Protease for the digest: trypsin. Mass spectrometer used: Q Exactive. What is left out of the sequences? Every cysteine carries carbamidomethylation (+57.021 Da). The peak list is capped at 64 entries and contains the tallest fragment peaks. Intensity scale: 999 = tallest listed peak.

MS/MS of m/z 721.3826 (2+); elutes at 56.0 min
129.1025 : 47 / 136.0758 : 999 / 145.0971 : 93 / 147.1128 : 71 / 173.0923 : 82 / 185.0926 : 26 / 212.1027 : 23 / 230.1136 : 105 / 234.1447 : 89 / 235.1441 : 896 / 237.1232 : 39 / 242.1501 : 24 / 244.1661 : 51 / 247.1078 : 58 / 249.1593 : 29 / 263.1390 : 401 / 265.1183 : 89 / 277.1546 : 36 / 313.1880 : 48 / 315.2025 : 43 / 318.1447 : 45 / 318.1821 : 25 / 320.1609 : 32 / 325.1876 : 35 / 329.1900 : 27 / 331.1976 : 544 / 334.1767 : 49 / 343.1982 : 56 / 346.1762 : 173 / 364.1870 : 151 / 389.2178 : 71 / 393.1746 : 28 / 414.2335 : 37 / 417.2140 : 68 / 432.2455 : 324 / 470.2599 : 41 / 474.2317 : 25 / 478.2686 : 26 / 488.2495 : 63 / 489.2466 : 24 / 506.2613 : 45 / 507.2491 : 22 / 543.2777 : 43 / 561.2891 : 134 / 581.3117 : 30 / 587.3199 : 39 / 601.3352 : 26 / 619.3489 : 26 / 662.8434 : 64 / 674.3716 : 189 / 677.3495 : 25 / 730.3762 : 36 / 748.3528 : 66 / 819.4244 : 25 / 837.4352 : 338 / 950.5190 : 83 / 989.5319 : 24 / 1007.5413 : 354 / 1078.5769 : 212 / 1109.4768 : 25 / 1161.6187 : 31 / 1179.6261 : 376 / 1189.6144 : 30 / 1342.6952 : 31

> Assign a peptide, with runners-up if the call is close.
#1 VYTAGLYLETPSK, firm, 99%

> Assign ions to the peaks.
* 129.1025 = y1-H2O
* 136.0758 = imm. Y
* 145.0971 = int. TA-CO
* 147.1128 = y1
* 173.0923 = int. TA
* 185.0926 = int. PS
* 212.1027 = int. TAG-H2O
* 230.1136 = int. TAG
* 234.1447 = y2
* 235.1441 = a2
* 237.1232 = int. YT-CO
* 242.1501 = int. AGL
* 247.1078 = int. YT-H2O
* 249.1593 = int. LY-CO
* 263.1390 = b2
* 265.1183 = int. YT
* 277.1546 = int. LY
* 313.1880 = y3-H2O
* 331.1976 = y3
* 334.1767 = int. GLY
* 343.1982 = int. TAGL
* 346.1762 = b3-H2O
* 364.1870 = b3
* 393.1746 = int. YTAG
* 414.2335 = y4-H2O
* 417.2140 = b4-H2O
* 432.2455 = y4
* 474.2317 = b5-H2O
* 543.2777 = y5-H2O
* 561.2891 = y5
* 581.3117 = y11-H2O^2+
* 587.3199 = b6-H2O
* 662.8434 = y12-H2O^2+
* 674.3716 = y6
* 819.4244 = y7-H2O
* 837.4352 = y7
* 950.5190 = y8
* 989.5319 = y9-H2O
* 1007.5413 = y9
* 1078.5769 = y10
* 1161.6187 = y11-H2O
* 1179.6261 = y11
* 1342.6952 = y12

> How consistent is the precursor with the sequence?
Against the calculated m/z of 721.3823, the error is +0.4 ppm.

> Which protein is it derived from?
Chalcone isomerase domain-containing protein (MXAN_4947, Q1D2M0), residues 54 to 66.